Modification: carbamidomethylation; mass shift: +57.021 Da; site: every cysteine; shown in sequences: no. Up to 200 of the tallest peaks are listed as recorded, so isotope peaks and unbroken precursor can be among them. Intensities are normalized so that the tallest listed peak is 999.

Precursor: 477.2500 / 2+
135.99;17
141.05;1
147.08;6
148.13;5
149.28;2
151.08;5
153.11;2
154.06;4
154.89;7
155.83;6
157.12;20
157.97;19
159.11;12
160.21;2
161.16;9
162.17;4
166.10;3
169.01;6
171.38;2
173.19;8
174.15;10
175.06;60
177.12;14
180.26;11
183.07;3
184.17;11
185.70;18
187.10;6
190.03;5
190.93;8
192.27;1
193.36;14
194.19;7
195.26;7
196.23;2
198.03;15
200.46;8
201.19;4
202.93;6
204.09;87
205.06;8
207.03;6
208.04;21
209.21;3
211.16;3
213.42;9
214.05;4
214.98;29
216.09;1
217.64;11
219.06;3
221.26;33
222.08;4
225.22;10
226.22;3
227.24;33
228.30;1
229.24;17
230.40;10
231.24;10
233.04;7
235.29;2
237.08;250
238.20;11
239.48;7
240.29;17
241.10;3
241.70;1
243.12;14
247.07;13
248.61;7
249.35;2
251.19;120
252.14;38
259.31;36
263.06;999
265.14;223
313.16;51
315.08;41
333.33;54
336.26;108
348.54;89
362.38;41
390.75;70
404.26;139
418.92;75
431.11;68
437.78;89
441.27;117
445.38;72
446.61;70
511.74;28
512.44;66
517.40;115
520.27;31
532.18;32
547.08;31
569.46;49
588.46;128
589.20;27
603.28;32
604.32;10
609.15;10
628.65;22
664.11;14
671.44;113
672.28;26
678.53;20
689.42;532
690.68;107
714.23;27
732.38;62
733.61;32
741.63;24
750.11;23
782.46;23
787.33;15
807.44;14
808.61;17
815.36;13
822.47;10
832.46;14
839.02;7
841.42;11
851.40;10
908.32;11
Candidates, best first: {"TYTAIAEGK": "99%"}
PTMs: none
Elemental formula: C42H68N10O15
Monoisotopic mass: 952.4866 Da
Error: -1.2 ppm
From protein: Uncharacterized RNA pseudouridine synthase YhcT (yhcT, P54604)
Species: Bacillus subtilis
Measured neutral mass: 952.485 Da
Order not shown by the fragments: T1-Y2, G8-K9
Explained peaks: y2+ (204.09), a2+ (237.08), y5++ (259.31), b2+ (265.14), y3+ (333.33), y7-H2O++ (336.26), y4+ (404.26), y5+ (517.40), b5-H2O+ (532.18), y6+ (588.46), b6-H2O+ (603.28), b6-H2O+ isotope (604.32), y7-H2O+ (671.44), y7-H2O+ isotope (672.28), y7+ (689.42), b7-H2O+ (732.38)

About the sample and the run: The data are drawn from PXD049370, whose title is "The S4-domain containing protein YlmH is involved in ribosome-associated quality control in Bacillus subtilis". This sample is of Bacillus subtilis subsp. subtilis str. 168 origin. Recorded for this sample: strain: 168; material: cells; medium: LB; extract: anti-FLAG affinity pull-down, in-gel tryptic digest. Enzymatic digestion was performed using trypsin. Instrument = Q Exactive Plus. Fragment tolerance: 0.5 m/z.